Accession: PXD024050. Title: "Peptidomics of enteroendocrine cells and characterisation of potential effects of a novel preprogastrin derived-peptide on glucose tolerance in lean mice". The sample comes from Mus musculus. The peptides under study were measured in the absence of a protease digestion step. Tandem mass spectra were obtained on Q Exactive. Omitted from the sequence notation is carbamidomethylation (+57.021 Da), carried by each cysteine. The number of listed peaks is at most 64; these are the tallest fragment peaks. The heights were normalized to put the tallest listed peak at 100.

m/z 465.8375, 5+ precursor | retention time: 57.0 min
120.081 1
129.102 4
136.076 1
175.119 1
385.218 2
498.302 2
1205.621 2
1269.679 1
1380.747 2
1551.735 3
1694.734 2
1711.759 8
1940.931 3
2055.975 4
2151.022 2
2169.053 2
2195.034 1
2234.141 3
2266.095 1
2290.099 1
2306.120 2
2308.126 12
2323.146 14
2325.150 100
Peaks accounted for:
* 2325.150 = precursor
* 1711.759 = y13-NH3
* 2055.975 = y16
* 1551.735 = y12-NH3
* 1940.931 = y15
* 498.302 = b4
* 385.218 = b3
* 2151.022 = b17
* 136.076 = imm(Y)
* 175.119 = y1
* 2195.034 = y17-NH3
Possible peptides:
#1 LRDLVCYCRARGCKGRER	0.60
Neutral mass: 2324.151 Da